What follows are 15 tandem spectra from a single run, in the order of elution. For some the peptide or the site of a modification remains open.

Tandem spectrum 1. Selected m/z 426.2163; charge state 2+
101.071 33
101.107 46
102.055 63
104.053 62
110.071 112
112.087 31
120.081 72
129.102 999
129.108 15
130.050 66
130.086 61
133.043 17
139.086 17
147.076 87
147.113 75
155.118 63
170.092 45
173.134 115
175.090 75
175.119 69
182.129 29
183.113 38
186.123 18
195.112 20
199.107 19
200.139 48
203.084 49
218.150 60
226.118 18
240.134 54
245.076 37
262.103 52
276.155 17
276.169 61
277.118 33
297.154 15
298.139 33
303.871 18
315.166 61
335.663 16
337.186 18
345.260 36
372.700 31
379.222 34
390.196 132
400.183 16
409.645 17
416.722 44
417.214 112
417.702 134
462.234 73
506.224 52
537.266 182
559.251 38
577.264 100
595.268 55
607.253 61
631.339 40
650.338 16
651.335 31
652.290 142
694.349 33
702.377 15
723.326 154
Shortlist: {"KAN(deam)FKDQ": "99%"}
Fragment assignments: 147.076: y1; 262.103: y2; 390.196: y3; 537.266: y4; 652.290: y5; 723.326: y6; 200.139: b2; 315.166: b3; 462.234: b4; 130.050: y1-NH3; 245.076: y2-NH3; 182.129: b2-H2O; 183.113: b2-NH3; 297.154: b3-H2O; 298.139: b3-NH3; 101.107: a1; 417.214: precursor-H2O++; 417.702: precursor-NH3++; 506.224: internal-N(deam)FKD; 101.071: imm(Q); 120.081: imm(F)

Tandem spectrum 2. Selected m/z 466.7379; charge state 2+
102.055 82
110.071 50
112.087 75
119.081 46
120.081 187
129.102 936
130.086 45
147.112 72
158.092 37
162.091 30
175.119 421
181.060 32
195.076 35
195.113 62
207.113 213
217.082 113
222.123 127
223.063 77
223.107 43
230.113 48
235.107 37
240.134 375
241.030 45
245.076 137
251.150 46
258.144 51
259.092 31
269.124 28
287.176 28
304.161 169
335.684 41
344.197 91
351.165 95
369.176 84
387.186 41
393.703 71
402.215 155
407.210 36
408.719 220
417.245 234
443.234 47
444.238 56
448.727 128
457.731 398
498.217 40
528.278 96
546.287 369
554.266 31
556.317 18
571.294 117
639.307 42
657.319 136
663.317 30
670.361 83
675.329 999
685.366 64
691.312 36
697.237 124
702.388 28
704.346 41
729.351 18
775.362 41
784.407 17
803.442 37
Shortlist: {"EKEELER": "90%"}
Fragment assignments: 175.119: y1; 304.161: y2; 417.245: y3; 546.287: y4; 675.329: y5; 402.215: y6++; 258.144: b2; 387.186: b3; 158.092: y1-NH3; 528.278: y4-H2O; 657.319: y5-H2O; 393.703: y6-NH3++; 240.134: b2-H2O; 369.176: b3-H2O; 498.217: b4-H2O; 102.055: a1; 457.731: precursor-H2O++; 259.092: internal-EE; 112.087: imm(R-NH3)

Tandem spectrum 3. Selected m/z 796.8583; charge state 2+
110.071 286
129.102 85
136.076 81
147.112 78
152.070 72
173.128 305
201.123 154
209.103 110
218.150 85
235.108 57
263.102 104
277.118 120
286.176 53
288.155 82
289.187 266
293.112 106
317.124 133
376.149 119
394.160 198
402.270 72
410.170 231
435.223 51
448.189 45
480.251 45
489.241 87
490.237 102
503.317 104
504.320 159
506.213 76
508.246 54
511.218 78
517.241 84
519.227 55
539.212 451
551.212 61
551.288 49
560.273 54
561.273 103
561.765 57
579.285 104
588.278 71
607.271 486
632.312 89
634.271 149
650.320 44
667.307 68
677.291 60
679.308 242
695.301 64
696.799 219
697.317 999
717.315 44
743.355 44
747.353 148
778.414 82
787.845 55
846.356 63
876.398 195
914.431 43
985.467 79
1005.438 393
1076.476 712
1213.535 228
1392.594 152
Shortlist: unassigned

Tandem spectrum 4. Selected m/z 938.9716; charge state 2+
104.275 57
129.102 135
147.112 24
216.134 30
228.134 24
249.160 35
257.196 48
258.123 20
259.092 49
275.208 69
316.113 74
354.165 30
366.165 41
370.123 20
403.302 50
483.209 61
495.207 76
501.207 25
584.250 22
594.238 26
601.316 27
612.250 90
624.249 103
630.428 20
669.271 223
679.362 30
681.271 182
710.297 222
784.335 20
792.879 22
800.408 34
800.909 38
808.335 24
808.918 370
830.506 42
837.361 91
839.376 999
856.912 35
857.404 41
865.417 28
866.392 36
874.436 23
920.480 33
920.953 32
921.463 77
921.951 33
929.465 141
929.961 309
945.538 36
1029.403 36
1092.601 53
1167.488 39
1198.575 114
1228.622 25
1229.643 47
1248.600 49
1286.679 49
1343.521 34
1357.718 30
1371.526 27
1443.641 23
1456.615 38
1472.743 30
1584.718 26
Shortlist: {"QFQDAGHFDAENIKKK as its M+1 isotope": "99%"}
Fragment assignments: 147.112: y1; 275.208: y2; 403.302: y3; 630.428: y5; 830.506: y7; 945.538: y8; 1092.601: y9; 1286.679: y11; 1357.718: y12; 679.362: y12++; 1472.743: y13; 800.909: y14++; 874.436: y15++; 784.335: b7; 865.417: b15++; 129.102: y1-H2O; 257.196: y2-H2O; 258.123: b2-H2O; 501.207: b4-H2O; 1029.403: b9-NH3; 1343.521: b12-NH3; 1456.615: b13-NH3; 929.465: precursor-H2O++; 929.961: precursor-NH3++; 316.113: internal-DAE

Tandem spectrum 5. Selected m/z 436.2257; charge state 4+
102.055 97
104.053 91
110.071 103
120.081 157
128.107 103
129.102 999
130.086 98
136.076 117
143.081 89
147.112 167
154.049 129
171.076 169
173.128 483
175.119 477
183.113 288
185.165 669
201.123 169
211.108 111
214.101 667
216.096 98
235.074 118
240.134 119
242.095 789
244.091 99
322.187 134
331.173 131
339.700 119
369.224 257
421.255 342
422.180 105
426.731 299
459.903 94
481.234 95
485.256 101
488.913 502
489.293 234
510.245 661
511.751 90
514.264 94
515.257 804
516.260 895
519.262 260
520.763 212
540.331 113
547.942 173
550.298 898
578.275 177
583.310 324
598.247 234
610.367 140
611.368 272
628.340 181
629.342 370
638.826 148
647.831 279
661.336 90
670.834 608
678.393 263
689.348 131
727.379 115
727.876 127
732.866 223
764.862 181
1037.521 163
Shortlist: {"VISM(ox)EKGGNMKEVFR as its M+1 isotope": "99%"}
Fragment assignments: 175.119: y1; 322.187: y2; 421.255: y3; 550.298: y4; 678.393: y5; 339.700: y5++; 1037.521: y9; 519.262: y9++; 583.310: y10++; 647.831: y11++; 481.234: y12+++; 764.862: y13++; 510.245: y13+++; 547.942: y14+++; 638.826: y11-H2O++; 732.866: y13-CH4SO++; 185.165: a2; 102.055: imm(E); 104.053: imm(M); 120.081: imm(F)

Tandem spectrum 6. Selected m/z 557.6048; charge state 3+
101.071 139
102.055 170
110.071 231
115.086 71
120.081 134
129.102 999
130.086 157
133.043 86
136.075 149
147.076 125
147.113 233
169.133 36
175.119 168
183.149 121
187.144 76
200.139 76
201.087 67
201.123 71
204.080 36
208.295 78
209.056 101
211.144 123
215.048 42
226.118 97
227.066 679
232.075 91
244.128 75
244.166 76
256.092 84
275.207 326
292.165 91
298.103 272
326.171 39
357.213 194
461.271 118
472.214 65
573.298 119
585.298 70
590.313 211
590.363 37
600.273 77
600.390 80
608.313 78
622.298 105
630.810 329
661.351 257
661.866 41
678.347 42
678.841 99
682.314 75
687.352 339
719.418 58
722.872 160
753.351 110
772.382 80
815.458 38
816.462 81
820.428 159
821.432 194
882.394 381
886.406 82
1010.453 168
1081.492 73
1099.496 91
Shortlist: {"EN(-nh3)AIDRAEQAEADKK": "35%", "EN(-nh3)ALDRAEQAEADKK": "35%"}
Fragment assignments (first sequence): 147.113: y1; 275.207: y2; 461.271: y4; 590.313: y5; 661.351: y6; 573.298: y10++; 630.810: y11++; 687.352: y12++; 722.872: y13++; 227.066: b2; 298.103: b3; 682.314: b6; 753.351: b7; 882.394: b8; 1010.453: b9; 1081.492: b10; 129.102: y1-H2O; 130.086: y1-NH3; 772.382: y7-NH3; 622.298: y11-NH3++; 678.347: y12-H2O++; 678.841: y12-NH3++; 209.056: b2-H2O; 102.055: a1; 201.087: internal-AE; 244.128: internal-DK; 472.214: internal-DRAE; 101.071: imm(Q)

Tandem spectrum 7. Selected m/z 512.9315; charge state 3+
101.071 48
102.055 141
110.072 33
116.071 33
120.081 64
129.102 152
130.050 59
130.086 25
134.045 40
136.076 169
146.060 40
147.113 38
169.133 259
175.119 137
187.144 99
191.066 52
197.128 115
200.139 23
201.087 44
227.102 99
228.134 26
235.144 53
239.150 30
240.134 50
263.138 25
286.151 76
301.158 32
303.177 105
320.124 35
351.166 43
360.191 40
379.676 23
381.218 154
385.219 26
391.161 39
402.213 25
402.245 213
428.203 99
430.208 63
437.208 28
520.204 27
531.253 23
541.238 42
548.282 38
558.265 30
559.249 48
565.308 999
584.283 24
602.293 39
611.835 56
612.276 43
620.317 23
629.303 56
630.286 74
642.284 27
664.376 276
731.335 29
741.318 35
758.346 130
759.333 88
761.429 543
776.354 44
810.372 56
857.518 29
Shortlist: {"QKW(kyn)EAEPVYVQR": "90%"}
Fragment assignments: 175.119: y1; 303.177: y2; 402.245: y3; 565.308: y4; 664.376: y5; 761.429: y6; 381.218: y6++; 776.354: b6; 437.208: b7++; 286.151: y2-NH3; 385.219: y3-NH3; 548.282: y4-NH3; 239.150: b2-H2O; 240.134: b2-NH3; 120.081: b2-H2O++; 430.208: b3-NH3; 558.265: b4-H2O; 559.249: b4-NH3; 629.303: b5-H2O; 630.286: b5-NH3; 758.346: b6-H2O; 759.333: b6-NH3; 379.676: b6-H2O++; 428.203: b7-H2O++; 101.071: a1; 169.133: internal-PV-CO; 197.128: internal-PV; 200.139: internal-VQ-CO; 201.087: internal-EA; 227.102: internal-EP; 228.134: internal-VQ; 235.144: internal-VY-CO; 263.138: internal-VY; 320.124: internal-W(kyn)E; 360.191: internal-PVY; 391.161: internal-W(kyn)EA; 520.204: internal-W(kyn)EAE; 102.055: imm(E); 136.076: imm(Y)

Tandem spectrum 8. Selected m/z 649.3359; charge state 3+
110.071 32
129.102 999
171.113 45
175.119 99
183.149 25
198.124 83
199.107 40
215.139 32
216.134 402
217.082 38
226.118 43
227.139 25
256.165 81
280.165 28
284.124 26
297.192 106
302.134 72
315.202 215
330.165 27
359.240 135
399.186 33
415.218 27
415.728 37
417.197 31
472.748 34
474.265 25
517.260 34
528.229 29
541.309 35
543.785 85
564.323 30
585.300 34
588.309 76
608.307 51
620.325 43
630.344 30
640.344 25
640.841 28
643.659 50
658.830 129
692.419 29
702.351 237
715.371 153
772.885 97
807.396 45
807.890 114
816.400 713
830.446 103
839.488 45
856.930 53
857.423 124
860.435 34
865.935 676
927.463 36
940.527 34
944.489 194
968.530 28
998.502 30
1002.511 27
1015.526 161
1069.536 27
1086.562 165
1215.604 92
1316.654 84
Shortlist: {"SKVSDLTQ(deam)AANKNNDALR": "99%"}
Fragment assignments: 175.119: y1; 359.240: y3; 474.265: y4; 588.309: y5; 702.351: y6; 830.446: y7; 415.728: y7++; 944.489: y8; 472.748: y8++; 1015.526: y9; 1086.562: y10; 543.785: y10++; 1215.604: y11; 608.307: y11++; 1316.654: y12; 658.830: y12++; 715.371: y13++; 772.885: y14++; 816.400: y15++; 865.935: y16++; 620.325: y17+++; 216.134: b2; 315.202: b3; 517.260: b5; 630.344: b6; 860.435: b8; 1002.511: b10; 927.463: y8-NH3; 998.502: y9-NH3; 1069.536: y10-NH3; 807.396: y15-H2O++; 807.890: y15-NH3++; 856.930: y16-H2O++; 857.423: y16-NH3++; 198.124: b2-H2O; 199.107: b2-NH3; 297.192: b3-H2O; 643.659: precursor-NH3+++; 215.139: internal-LT; 284.124: internal-VSD-H2O; 302.134: internal-VSD; 330.165: internal-DLT; 415.218: internal-VSDL; 417.197: internal-SDLT

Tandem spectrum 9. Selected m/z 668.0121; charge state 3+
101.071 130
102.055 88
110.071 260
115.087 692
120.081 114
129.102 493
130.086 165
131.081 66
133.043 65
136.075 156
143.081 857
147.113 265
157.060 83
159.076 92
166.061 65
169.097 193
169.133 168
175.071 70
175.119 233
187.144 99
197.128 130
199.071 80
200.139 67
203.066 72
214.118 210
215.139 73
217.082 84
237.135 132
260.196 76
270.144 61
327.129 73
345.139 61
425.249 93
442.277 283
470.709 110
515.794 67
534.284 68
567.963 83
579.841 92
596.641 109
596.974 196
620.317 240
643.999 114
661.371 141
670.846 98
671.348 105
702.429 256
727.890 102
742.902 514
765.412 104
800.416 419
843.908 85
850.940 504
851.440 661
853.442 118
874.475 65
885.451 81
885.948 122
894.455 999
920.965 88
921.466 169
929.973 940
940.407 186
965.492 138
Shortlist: {"AAASTDYYKRGDFIPGLR as its M+1 isotope": "99%"}
Fragment assignments: 175.119: y1; 442.277: y4; 702.429: y6; 874.475: y8; 515.794: y9++; 579.841: y10++; 661.371: y11++; 742.902: y12++; 800.416: y13++; 850.940: y14++; 894.455: y15++; 596.641: y15+++; 929.973: y16++; 620.317: y16+++; 965.492: y17++; 643.999: y17+++; 143.081: b2; 214.118: b3; 425.249: y4-NH3; 885.451: y15-H2O++; 885.948: y15-NH3++; 920.965: y16-H2O++; 921.466: y16-NH3++; 115.087: a2; 131.081: internal-AS-CO; 159.076: internal-AS; 199.071: internal-TD-H2O; 217.082: internal-TD; 120.081: imm(F); 136.075: imm(Y); 596.974: y15+++ isotope; 851.440: y14++ isotope

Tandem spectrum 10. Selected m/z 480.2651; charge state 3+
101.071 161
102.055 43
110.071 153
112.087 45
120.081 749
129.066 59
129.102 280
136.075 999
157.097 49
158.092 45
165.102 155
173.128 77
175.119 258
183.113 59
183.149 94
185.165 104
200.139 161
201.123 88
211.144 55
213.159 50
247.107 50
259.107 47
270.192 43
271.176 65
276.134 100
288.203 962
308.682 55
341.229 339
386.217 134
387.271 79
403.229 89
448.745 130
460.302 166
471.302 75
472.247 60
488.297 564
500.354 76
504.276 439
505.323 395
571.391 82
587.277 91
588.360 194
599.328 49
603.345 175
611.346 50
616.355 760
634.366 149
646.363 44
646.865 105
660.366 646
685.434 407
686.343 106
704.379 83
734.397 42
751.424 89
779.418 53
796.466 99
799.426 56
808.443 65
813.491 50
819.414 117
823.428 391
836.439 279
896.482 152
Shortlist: {"RIAFQYGVTDLR": "99%"}
Fragment assignments: 175.119: y1; 288.203: y2; 403.229: y3; 504.276: y4; 603.345: y5; 660.366: y6; 823.428: y7; 270.192: b2; 341.229: b3; 488.297: b4; 616.355: b5; 308.682: b5++; 779.418: b6; 836.439: b7; 158.092: y1-NH3; 271.176: y2-NH3; 599.328: b5-NH3; 819.414: b7-NH3; 460.302: a4; 588.360: a5; 751.424: a6; 808.443: a7; 129.102: internal-GV-CO; 157.097: internal-GV; 173.128: internal-VT-CO; 183.113: internal-VT-H2O; 201.123: internal-VT; 276.134: internal-FQ; 101.071: imm(Q); 112.087: imm(R-NH3); 120.081: imm(F); 136.075: imm(Y)

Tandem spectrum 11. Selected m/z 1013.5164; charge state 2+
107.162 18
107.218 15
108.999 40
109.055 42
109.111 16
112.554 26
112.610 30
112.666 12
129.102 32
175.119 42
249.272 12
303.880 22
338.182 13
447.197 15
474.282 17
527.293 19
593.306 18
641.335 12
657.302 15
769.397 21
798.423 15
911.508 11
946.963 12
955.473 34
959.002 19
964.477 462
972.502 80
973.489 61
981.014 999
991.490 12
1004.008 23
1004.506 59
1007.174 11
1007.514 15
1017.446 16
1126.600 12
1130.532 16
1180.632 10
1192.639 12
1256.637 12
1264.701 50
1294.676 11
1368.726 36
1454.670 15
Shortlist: {"RAVAENQPFLIEAM(ox)TYR as its M+1 isotope": "90%"}
Fragment assignments: 175.119: y1; 338.182: y2; 657.302: y5; 1256.637: y10; 527.293: b5; 641.335: b6; 769.397: b7; 1126.600: b10; 1368.726: b12; 593.306: y5-CH4SO; 1192.639: y10-CH4SO; 981.014: precursor-CH4SO++; 1004.008: precursor-H2O++; 1004.506: precursor-NH3++

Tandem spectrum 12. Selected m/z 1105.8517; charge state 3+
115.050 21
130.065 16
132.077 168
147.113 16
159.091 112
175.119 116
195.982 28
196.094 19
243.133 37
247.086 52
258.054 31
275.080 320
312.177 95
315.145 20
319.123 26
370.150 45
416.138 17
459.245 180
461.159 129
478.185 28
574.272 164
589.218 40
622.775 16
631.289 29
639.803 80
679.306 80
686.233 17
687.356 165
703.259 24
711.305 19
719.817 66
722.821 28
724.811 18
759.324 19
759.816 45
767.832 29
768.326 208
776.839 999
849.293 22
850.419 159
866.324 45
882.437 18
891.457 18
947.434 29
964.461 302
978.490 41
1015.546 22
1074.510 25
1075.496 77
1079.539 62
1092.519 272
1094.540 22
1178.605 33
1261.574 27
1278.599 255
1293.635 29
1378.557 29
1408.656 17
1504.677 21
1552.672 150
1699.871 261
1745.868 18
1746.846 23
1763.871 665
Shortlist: {"TAPFDSRFPNQNQTRNC(cam)WQNYLDFHR as its M+3 isotope": "75%"}
Fragment assignments: 175.119: y1; 312.177: y2; 459.245: y3; 574.272: y4; 687.356: y5; 850.419: y6; 964.461: y7; 1092.519: y8; 1278.599: y9; 639.803: y9++; 719.817: y10++; 1552.672: y11; 776.839: y11++; 947.434: y7-NH3; 1074.510: y8-H2O; 1075.496: y8-NH3; 631.289: y9-NH3++; 711.305: y10-NH3++; 767.832: y11-H2O++; 768.326: y11-NH3++; 247.086: internal-NC(cam)-CO; 275.080: internal-NC(cam); 315.145: internal-WQ; 461.159: internal-NC(cam)W; 589.218: internal-NC(cam)WQ; 159.091: imm(W)

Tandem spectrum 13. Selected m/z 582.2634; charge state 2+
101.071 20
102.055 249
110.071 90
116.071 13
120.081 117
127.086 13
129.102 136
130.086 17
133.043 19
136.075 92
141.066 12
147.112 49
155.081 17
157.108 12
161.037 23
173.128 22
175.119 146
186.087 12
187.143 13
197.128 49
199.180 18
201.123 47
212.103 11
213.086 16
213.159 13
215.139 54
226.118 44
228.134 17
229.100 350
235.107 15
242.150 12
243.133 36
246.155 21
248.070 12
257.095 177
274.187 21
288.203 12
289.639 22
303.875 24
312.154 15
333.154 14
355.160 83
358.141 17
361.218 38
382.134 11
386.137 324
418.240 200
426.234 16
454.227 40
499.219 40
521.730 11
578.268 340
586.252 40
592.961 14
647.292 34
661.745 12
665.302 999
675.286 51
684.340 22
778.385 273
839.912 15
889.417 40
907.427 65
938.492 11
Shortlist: {"C(pyrocam)IELSC(cam)GSVR": "75%"}
Fragment assignments: 175.119: y1; 274.187: y2; 361.218: y3; 418.240: y4; 578.268: y5; 289.639: y5++; 665.302: y6; 333.154: y6++; 778.385: y7; 907.427: y8; 257.095: b2; 386.137: b3; 499.219: b4; 586.252: b5; 157.108: y1-H2O; 647.292: y6-H2O; 889.417: y8-H2O; 229.100: a2; 358.141: a3; 173.128: internal-LS-CO; 201.123: internal-LS; 215.139: internal-IE-CO; 243.133: internal-IE; 248.070: internal-SC(cam); 102.055: imm(E); 133.043: imm(C(cam))

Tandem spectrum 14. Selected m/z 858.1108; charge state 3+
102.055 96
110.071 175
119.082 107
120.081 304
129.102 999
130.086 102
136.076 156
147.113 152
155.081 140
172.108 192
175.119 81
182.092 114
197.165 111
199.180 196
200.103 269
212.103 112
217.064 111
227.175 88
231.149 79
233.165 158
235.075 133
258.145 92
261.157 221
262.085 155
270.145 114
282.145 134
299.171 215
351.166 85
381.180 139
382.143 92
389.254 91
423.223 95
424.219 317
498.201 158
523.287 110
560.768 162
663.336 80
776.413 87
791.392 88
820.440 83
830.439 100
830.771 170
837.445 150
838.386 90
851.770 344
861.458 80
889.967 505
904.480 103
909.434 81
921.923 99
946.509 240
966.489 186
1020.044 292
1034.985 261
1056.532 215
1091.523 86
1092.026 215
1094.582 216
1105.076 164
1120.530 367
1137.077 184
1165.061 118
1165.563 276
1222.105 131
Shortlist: {"QAVSM(ox)FLGAVEEAKKEGGTVVYGGK as its M+1 isotope": "99%"}
Fragment assignments: 147.113: y1; 261.157: y3; 424.219: y4; 523.287: y5; 837.445: y9; 966.489: y10; 1094.582: y11; 861.458: y17++; 889.967: y18++; 946.509: y19++; 1020.044: y20++; 1137.077: y22++; 200.103: b2; 299.171: b3; 129.102: y1-H2O; 130.086: y1-NH3; 1105.076: y22-CH4SO++; 182.092: b2-H2O; 282.145: b3-NH3; 172.108: a2; 851.770: precursor-H2O+++; 217.064: internal-SM(ox)-H2O; 235.075: internal-SM(ox); 258.145: internal-KE; 382.143: internal-SM(ox)F; 102.055: imm(E); 120.081: imm(F); 136.076: imm(Y)

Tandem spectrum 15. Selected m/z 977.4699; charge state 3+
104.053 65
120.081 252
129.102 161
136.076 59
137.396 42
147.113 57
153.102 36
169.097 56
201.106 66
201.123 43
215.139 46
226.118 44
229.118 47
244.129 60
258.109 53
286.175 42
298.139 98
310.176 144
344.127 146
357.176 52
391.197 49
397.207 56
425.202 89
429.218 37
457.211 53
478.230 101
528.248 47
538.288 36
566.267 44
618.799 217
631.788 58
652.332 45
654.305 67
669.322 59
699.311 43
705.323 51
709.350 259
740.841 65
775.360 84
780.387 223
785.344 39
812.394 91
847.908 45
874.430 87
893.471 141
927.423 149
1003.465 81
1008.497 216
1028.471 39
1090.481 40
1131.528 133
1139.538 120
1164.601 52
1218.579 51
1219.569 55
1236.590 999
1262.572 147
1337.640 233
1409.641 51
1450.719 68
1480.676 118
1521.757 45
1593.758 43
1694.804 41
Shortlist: {"DKFSPAEVEQMFALTPMDLAGNIDYK": "99%"}
Fragment assignments: 147.113: y1; 310.176: y2; 425.202: y3; 538.288: y4; 652.332: y5; 709.350: y6; 780.387: y7; 893.471: y8; 1008.497: y9; 1139.538: y10; 1236.590: y11; 618.799: y11++; 1337.640: y12; 669.322: y12++; 1450.719: y13; 1521.757: y14; 244.129: b2; 391.197: b3; 478.230: b4; 775.360: b7; 874.430: b8; 1003.465: b9; 1131.528: b10; 566.267: b10++; 1262.572: b11; 631.788: b11++; 1409.641: b12; 705.323: b12++; 1480.676: b13; 740.841: b13++; 1593.758: b14; 1694.804: b15; 847.908: b15++; 129.102: y1-H2O; 1218.579: y11-H2O; 1219.569: y11-NH3; 226.118: b2-H2O; 169.097: internal-PA; 201.123: internal-EV-CO; 215.139: internal-LT; 229.118: internal-EV; 258.109: internal-EQ; 286.175: internal-ALT; 298.139: internal-PAE; 344.127: internal-PMD; 357.176: internal-VEQ; 397.207: internal-PAEV; 457.211: internal-PMDL; 528.248: internal-PMDLA; 654.305: internal-PAEVEQ; 104.053: imm(M); 120.081: imm(F); 136.076: imm(Y)

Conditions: The sample was prepared from Homo sapiens. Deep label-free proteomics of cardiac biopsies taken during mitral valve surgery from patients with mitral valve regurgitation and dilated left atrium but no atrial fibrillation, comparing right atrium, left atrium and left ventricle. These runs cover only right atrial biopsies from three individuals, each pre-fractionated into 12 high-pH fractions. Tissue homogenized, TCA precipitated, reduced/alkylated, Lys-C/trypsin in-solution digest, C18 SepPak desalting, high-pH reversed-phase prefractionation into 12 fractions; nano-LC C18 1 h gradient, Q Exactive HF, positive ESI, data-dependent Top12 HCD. Sample conditions: material: right atrium biopsy; clinical group: mitral valve regurgitation; fraction: 4. Proteins were proteolysed with trypsin. Fragmentation was done with HCD.